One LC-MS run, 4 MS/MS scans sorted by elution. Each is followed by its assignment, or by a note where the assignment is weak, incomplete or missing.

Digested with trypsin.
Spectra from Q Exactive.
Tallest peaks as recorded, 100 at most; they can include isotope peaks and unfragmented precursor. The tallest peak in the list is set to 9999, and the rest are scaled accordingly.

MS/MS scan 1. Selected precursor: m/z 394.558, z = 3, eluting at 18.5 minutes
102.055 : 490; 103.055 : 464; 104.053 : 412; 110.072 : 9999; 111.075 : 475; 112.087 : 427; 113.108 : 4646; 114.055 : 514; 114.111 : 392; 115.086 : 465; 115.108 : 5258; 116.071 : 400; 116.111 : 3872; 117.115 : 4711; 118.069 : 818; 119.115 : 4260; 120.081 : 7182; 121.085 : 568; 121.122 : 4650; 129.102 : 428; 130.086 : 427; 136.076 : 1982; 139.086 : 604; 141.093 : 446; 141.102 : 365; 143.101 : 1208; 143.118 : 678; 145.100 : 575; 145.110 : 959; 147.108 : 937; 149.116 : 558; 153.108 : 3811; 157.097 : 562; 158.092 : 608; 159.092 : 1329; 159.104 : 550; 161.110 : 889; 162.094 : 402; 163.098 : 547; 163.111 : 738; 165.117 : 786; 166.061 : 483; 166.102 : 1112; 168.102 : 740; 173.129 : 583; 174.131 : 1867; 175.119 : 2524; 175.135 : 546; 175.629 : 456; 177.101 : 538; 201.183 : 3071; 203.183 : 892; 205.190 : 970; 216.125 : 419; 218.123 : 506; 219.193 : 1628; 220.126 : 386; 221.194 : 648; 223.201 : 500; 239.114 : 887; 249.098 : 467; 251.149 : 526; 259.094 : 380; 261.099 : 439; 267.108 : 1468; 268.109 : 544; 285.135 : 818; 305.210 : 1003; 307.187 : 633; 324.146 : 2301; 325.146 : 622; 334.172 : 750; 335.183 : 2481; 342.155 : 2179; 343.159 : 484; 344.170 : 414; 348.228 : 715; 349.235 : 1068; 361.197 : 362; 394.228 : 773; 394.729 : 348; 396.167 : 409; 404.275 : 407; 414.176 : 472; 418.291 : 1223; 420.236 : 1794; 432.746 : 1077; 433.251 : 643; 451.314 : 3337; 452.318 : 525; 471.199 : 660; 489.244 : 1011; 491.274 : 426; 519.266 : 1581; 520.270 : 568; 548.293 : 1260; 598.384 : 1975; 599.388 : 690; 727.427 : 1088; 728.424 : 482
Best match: LHDAFFK[iTRAQ8plex], weak
Marked peaks: 451.314: y1 | 598.384: y2 | 251.149: b2 | 110.072: imm. H | 305.210: whole tag | 113.108: reporter ion | 114.111: reporter ion | 115.108: reporter ion | 116.111: reporter ion | 117.115: reporter ion | 119.115: reporter ion | 121.122: reporter ion | 111.075: imm. H isotope | 452.318: y1 isotope | 599.388: y2 isotope

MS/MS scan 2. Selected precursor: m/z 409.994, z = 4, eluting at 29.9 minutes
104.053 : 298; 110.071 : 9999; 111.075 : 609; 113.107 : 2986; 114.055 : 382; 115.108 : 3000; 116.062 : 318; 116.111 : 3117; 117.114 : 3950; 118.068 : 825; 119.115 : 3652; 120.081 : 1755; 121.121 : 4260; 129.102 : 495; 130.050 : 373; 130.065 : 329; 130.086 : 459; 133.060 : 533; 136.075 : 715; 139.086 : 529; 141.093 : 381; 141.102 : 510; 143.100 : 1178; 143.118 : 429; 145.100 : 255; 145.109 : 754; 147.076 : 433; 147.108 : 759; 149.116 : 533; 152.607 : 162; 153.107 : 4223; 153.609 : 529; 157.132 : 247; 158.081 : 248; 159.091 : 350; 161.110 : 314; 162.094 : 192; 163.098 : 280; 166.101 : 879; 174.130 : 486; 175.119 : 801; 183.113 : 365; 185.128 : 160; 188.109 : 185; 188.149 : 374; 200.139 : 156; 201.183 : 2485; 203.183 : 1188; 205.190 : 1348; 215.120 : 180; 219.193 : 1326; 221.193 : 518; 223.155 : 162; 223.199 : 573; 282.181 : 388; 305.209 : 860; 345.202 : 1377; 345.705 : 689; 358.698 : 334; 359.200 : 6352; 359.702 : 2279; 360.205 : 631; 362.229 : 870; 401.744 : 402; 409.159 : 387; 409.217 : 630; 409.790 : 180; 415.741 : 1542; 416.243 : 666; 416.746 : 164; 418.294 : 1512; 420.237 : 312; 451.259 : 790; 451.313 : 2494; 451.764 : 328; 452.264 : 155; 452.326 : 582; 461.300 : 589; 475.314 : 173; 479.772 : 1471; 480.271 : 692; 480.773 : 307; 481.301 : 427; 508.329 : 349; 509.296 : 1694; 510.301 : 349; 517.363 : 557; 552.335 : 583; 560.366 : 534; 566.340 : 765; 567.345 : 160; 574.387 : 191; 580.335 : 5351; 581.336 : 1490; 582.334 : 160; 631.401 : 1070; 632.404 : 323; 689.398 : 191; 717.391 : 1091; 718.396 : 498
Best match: [iTRAQ8plex]-GFAHLAGLDK[iTRAQ8plex], very strong
PTMs: an iTRAQ 8-plex tag on the N-terminus and an iTRAQ 8-plex tag on K10
Matched intensity: 62%
Marked peaks: 451.313: y1 | 566.340: y2 | 362.229: b1 | 509.296: b2 | 580.335: b3 | 717.391: b4 | 359.200: b4++ | 415.741: b5++ | 451.259: b6++ | 479.772: b7++ | 481.301: a2 | 552.335: a3 | 689.398: a4 | 157.132: internal LA-CO | 185.128: internal LA | 110.071: imm. H | 305.209: whole tag | 113.107: reporter ion | 115.108: reporter ion | 116.111: reporter ion | 117.114: reporter ion | 119.115: reporter ion | 121.121: reporter ion | 111.075: imm. H isotope | 359.702: b4++ isotope | 360.205: b4++ 2nd isotope | 416.243: b5++ isotope | 416.746: b5++ 2nd isotope | 451.764: b6++ isotope | 452.264: b6++ 2nd isotope | 480.271: b7++ isotope | 480.773: b7++ 2nd isotope | 510.301: b2 isotope | 567.345: y2 isotope | 581.336: b3 isotope | 582.334: b3 2nd isotope | 718.396: b4 isotope

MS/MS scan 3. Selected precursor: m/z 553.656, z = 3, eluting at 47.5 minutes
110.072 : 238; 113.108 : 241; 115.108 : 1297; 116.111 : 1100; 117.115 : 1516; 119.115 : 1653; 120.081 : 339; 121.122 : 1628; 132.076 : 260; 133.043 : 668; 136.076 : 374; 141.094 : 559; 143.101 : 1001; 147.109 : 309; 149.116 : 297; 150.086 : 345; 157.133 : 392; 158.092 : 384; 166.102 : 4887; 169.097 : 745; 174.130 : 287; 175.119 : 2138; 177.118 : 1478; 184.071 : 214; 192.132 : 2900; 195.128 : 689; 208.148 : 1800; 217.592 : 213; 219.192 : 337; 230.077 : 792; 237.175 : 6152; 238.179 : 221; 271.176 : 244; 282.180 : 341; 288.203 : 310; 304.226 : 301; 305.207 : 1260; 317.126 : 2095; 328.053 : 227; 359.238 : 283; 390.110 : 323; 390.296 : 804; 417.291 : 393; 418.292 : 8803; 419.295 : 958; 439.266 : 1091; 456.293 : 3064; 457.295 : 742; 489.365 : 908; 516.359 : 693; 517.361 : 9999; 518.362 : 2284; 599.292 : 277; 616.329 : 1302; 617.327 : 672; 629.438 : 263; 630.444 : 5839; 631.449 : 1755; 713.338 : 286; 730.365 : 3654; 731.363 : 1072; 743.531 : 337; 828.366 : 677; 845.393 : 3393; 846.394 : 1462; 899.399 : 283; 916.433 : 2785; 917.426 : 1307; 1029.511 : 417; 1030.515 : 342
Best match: [iTRAQ8plex]-LVILAN[Deamidated]NC[Carbamidomethyl]PALR, very strong
PTMs: an iTRAQ 8-plex tag on the N-terminus, deamidation on N6 and carbamidomethylation on C8
Matched intensity: 69%
Marked peaks: 175.119: y1 | 288.203: y2 | 359.238: y3 | 456.293: y4 | 616.329: y5 | 730.365: y6 | 845.393: y7 | 916.433: y8 | 1029.511: y9 | 418.292: b1 | 517.361: b2 | 630.444: b3 | 743.531: b4 | 158.092: y1-NH3 | 271.176: y2-NH3 | 439.266: y4-NH3 | 599.292: y5-NH3 | 713.338: y6-NH3 | 828.366: y7-NH3 | 899.399: y8-NH3 | 390.296: a1 | 489.365: a2 | 169.097: internal PA | 230.077: internal N[Deamidated]N | 282.180: internal PAL | 390.110: internal N[Deamidated]NC[Carbamidomethyl] | 133.043: imm. C(cam) | 113.108: reporter ion | 115.108: reporter ion | 116.111: reporter ion | 117.115: reporter ion | 119.115: reporter ion | 121.122: reporter ion | 419.295: b1 isotope | 457.295: y4 isotope | 518.362: b2 isotope | 617.327: y5 isotope | 631.449: b3 isotope | 731.363: y6 isotope | 846.394: y7 isotope | 1030.515: y9 isotope

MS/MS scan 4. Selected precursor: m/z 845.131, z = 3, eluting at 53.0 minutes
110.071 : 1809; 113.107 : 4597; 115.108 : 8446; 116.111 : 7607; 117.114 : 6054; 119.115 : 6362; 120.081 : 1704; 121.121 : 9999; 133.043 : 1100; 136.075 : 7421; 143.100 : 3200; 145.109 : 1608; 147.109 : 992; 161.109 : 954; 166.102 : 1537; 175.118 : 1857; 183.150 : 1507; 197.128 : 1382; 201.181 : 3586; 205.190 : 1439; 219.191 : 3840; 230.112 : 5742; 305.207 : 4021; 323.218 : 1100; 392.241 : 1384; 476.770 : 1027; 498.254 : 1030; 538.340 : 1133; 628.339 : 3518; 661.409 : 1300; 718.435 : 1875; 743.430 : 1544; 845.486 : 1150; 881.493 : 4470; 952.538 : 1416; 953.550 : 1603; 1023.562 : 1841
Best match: [iTRAQ8plex]-SLGVGYAAVDNPIFYK[iTRAQ8plex]PN, strong
PTMs: an iTRAQ 8-plex tag on the N-terminus and an iTRAQ 8-plex tag on K16
Matched intensity: 68%
Marked peaks: 230.112: y2 | 392.241: b1 | 661.409: b4 | 718.435: b5 | 881.493: b6 | 952.538: b7 | 1023.562: b8 | 743.430: internal FYK[iTRAQ8plex] | 136.075: imm. Y | 305.207: whole tag | 113.107: reporter ion | 115.108: reporter ion | 116.111: reporter ion | 117.114: reporter ion | 119.115: reporter ion | 121.121: reporter ion | 953.550: b7 isotope